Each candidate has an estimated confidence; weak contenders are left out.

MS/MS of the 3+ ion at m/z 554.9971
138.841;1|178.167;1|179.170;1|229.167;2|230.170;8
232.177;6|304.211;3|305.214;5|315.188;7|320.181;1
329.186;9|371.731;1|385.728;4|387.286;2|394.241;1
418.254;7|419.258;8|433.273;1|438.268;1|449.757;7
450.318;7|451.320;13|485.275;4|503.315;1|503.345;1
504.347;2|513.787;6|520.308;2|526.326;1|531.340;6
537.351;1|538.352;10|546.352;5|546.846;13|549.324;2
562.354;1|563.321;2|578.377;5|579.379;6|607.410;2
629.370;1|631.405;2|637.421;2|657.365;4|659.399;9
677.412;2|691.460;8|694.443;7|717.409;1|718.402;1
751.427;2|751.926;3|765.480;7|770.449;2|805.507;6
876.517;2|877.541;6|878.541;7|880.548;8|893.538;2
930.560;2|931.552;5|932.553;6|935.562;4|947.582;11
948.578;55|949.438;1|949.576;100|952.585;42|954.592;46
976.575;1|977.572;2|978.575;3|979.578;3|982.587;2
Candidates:
* [+304.2071]-QSHLQAGVSK[+304.2071] [firm]
Modified residues: a TMTpro tag on the N-terminus and a TMTpro tag on K10
Chemical formula: C60[13C]14H125N17[15N]4O21
Theoretical neutral mass: 1661.9710 Da
Share of listed intensity explained: 18%
Bond coverage: 9 of 9
Explained peaks: {"451.320": "y1", "538.352": "y2", "329.186": "b3++", "694.443": "y4", "765.480": "y5", "449.757": "b5++", "513.787": "b7++", "305.214": "tag ion", "657.365": "b3", "385.728": "b4++", "485.275": "b6++", "893.538": "y6", "549.324": "precursor-NH3+++", "637.421": "y3", "520.308": "b2", "876.517": "y6-NH3", "563.321": "b8++", "677.412": "y4-NH3", "770.449": "b4", "629.370": "a3", "433.273": "b1", "438.268": "y6-H2O++", "320.181": "b3-H2O++"}

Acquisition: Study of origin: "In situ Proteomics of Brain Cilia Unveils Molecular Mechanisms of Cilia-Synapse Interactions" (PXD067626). The specimen is from Mus musculus. Sample details: extract: streptavidin-enriched biotinylated proteins; fraction: fraction 8. The proteins had been digested by trypsin. Spectra were acquired by HCD fragmentation.